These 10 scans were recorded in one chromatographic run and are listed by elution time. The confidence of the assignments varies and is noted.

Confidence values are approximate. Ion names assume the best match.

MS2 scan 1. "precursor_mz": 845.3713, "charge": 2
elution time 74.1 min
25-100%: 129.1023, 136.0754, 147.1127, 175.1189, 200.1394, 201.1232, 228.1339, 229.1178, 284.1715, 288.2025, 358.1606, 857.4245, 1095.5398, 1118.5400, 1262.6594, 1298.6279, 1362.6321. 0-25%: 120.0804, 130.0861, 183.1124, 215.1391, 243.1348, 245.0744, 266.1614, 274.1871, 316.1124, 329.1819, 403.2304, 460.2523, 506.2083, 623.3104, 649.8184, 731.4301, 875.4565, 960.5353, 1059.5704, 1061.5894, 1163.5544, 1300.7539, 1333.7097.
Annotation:
120.0804 → imm(F)
129.1023 → y1-H2O
130.0861 → y1-NH3
136.0754 → imm(Y)
147.1127 → y1
266.1614 → y2-H2O
284.1715 → y2
1163.5544 → y10
Suggested sequence: YGSAM(+15.99)FDEGANFVHK at M+1, 60% / anything else, 40%
Measured neutral mass: 1688.728 Da (M+1 peak)

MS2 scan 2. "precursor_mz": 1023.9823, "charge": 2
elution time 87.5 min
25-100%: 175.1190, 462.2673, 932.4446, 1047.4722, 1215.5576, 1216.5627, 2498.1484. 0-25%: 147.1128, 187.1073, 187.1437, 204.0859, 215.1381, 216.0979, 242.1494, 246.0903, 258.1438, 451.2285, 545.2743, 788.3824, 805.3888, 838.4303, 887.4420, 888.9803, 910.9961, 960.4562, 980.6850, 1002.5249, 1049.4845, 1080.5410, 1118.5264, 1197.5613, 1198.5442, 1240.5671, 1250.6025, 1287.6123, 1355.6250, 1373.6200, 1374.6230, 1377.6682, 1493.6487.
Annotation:
175.1190 → y1
187.1073 → b2
216.0979 → internal QS
242.1494 → internal LQ
246.0903 → internal MN
462.2673 → y4
545.2743 → b5
788.3824 → y7
932.4446 → y9
1047.4722 → y10
1197.5613 → y12-H2O
1198.5442 → y12-NH3
1215.5576 → y12
1216.5627 → y12 M+1
1240.5671 → b13-H2O
1355.6250 → b14
1373.6200 → y14
1374.6230 → y14 M+1
Suggested sequence: SVMNLQSAPAN(+0.98)GSPNDLSSR at M+1, 70% / anything else, 30%
Measured neutral mass: 2045.950 Da (M+1 peak)

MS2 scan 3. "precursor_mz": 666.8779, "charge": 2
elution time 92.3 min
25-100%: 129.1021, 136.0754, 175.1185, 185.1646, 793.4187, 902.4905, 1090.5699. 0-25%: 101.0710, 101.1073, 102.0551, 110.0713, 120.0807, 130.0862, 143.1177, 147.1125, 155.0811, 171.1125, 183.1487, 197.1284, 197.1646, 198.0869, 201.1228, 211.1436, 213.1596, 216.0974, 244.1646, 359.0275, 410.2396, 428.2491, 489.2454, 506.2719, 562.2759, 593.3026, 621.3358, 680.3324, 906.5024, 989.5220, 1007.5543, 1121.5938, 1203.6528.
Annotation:
101.1073 → a1
175.1185 → y1
902.4905 → y7
989.5220 → y8
1090.5699 → y9
1203.6528 → y10
Suggested sequence: KITSPTLMVWR at M+1, 99%
Modifications: none
Molecular formula: C61H102N16O15S
Measured neutral mass: 1331.741 Da (M+1 peak)
Order not shown by the fragments: P5-W10

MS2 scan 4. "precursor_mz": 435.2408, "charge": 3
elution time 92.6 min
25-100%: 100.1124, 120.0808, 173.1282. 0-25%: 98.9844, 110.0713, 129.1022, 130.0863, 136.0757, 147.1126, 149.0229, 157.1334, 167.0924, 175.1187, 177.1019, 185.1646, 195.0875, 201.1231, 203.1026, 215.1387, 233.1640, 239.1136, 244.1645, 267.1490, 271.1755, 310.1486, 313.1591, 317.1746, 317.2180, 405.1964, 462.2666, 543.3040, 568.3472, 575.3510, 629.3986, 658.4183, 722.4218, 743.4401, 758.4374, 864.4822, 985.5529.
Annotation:
110.0713 → imm(H)
120.0808 → imm(F)
129.1022 → y1-H2O
130.0863 → y1-NH3
147.1126 → y1
173.1282 → a2
201.1231 → b2
310.1486 → internal THA
317.2180 → y3
864.4822 → y8
Suggested sequence: SITHALDTFGLK at M+1, 75% / anything else, 25%
Measured neutral mass: 1302.701 Da (M+1 peak)

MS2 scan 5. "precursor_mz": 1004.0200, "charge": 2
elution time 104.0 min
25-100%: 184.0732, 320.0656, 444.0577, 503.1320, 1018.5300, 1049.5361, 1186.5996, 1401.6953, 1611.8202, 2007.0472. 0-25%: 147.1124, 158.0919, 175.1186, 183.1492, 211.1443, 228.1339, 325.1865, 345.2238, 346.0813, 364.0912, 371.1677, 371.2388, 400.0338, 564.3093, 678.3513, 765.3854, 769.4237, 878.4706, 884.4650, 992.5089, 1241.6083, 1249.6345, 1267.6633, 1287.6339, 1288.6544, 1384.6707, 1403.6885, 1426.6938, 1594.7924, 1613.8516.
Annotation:
158.0919 → y1-NH3
175.1186 → y1
183.1492 → internal PL-CO
211.1443 → internal PL
228.1339 → internal LN
325.1865 → internal PLN
345.2238 → y3
678.3513 → y6
765.3854 → y7
878.4706 → y8
992.5089 → y9
1049.5361 → y10
1186.5996 → y11
1287.6339 → y12
1384.6707 → y13-NH3
1401.6953 → y13
1594.7924 → y15-NH3
1611.8202 → y15
2007.0472 → p
Suggested sequence: LN(-17.03)GKPLNTHGNLSGFEGLR, 40% / LNGKPLN(-17.03)THGNLSGFEGLR, 5% / anything else, 55%
The site of the modification is ambiguous.
Measured neutral mass: 2006.025 Da

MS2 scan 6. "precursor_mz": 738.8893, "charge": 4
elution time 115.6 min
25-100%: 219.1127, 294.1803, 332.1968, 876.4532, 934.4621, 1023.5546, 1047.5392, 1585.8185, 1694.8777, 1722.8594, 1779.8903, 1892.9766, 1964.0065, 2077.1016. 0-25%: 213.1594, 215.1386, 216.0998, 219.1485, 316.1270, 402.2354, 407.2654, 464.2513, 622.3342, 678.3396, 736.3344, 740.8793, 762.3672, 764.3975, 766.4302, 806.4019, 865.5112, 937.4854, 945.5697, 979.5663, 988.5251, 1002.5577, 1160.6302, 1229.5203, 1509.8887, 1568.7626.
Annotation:
762.3672 → y7
766.4302 → b6
865.5112 → b7
988.5251 → y9
1002.5577 → b8
1568.7626 → b14-NH3
1585.8185 → b14
1694.8777 → a15
1722.8594 → b15
1779.8903 → b16
1892.9766 → b17
1964.0065 → b18
2077.1016 → b19
Suggested sequence: RPVWINVHFHGNAGHGLALIENTAAEK at M+1, 90%
Modifications: none
Molecular formula: C133H203N41O36
Measured neutral mass: 2951.528 Da (M+1 peak)
Order not shown by the fragments: R1-N6, F9-G14, E21-K27

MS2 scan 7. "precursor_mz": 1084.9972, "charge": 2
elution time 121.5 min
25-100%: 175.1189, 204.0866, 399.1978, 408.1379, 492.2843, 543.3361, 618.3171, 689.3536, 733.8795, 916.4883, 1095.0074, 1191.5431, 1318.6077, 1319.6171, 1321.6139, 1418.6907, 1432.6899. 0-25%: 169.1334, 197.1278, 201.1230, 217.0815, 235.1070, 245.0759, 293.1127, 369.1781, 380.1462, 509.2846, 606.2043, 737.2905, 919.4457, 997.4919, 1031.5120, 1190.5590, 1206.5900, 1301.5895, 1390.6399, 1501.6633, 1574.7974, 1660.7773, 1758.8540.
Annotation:
175.1189 → y1
217.0815 → b2
245.0759 → internal ED
293.1127 → internal EY
380.1462 → b3
408.1379 → internal YED
606.2043 → b5-H2O
618.3171 → y6
689.3536 → y7
737.2905 → b6
916.4883 → y9
1031.5120 → y10
1191.5431 → y11
1301.5895 → y12-H2O
1319.6171 → y12
1432.6899 → y13
1660.7773 → y15
Suggested sequence: SEYEDLLQC(+57.02)N(+0.98)NLASSATPR, 98%
Modifications: carbamidomethylation on C9 and deamidation on N10
Molecular formula: C89H141N25O36S
Measured neutral mass: 2167.980 Da
Order not shown by the fragments: S1-E2, D5-L6, N11-L12, S14-P18

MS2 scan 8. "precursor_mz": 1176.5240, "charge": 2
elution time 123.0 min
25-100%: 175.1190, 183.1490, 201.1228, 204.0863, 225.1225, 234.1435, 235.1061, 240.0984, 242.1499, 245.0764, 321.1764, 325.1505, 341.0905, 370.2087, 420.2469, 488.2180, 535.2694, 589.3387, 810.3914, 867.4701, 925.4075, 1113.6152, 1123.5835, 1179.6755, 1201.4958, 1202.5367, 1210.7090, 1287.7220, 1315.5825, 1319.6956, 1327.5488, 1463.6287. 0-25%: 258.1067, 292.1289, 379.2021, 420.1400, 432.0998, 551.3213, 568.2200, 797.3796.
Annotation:
225.1225 → b2-NH3
234.1435 → y2
242.1499 → b2
321.1764 → y3
370.2087 → b3
420.1400 → internal C(+57.02)C(+57.02)V
420.2469 → y4
535.2694 → y5
810.3914 → y8
925.4075 → y9
1315.5825 → y12
Suggested sequence: LQQC(+57.02)C(+57.02)VVFNFEDSTSDVSSK at M+2, 80% / LQQC(+57.02)C(+57.02)VVFN(+0.98)FEDSTSDVSSK at M+1, 10%
The extra dalton could be deamidation or an isotope peak.
Taxon: Schistosoma mansoni
Measured neutral mass: 2351.033 Da (M+2 peak)

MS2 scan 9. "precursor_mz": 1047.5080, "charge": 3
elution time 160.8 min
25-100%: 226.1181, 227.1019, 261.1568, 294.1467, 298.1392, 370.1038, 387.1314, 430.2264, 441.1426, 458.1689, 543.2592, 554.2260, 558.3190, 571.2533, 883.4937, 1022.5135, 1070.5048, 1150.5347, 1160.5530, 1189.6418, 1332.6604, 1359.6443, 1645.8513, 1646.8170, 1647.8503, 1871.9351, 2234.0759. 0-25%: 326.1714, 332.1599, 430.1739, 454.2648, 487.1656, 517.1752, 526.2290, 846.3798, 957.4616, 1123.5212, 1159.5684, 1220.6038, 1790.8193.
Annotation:
326.1714 → internal PEV
430.2264 → y4
454.2648 → internal PEVK
558.3190 → y5
883.4937 → y8
1220.6038 → y11
1646.8170 → y15
1871.9351 → y17
Suggested sequence: VIFSAEEFC(+57.02)WPQPSLQ(+0.98)SSYPEVKPGEK, 30% / VIFSAEEFC(+57.02)WPQPSLQSSYPEVKPGEK at M+1, 20% / VIFSAEEFC(+57.02)WPQ(+0.98)PSLQSSYPEVKPGEK, 5% / anything else, 45%
The extra dalton could be deamidation or an isotope peak.
Measured neutral mass: 3139.502 Da

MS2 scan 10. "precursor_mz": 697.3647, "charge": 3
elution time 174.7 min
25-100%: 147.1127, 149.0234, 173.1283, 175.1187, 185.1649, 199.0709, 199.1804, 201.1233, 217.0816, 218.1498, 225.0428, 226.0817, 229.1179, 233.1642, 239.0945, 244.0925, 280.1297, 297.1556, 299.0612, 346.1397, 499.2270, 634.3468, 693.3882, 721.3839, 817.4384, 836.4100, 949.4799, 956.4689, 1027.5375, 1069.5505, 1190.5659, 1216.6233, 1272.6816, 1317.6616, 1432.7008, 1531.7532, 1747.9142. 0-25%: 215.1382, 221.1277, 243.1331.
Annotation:
175.1187 → y1
634.3468 → y6
721.3839 → y7
836.4100 → y8
949.4799 → y9
1027.5375 → b9
Suggested sequence: DKDVLIVEDLLDSGTTLSR at M+1, 90%
Modifications: none
Molecular formula: C89H153N23O34
Taxon: Schistosoma mansoni
Measured neutral mass: 2089.072 Da (M+1 peak)
Order not shown by the fragments: D1-D9, G14-S18

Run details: The analysed material came from Schistosoma mansoni. Conditions of this sample: material: male posterior third (back end); time: adult, 45 days after mouse infection; sex: male. Protease for the digest: trypsin.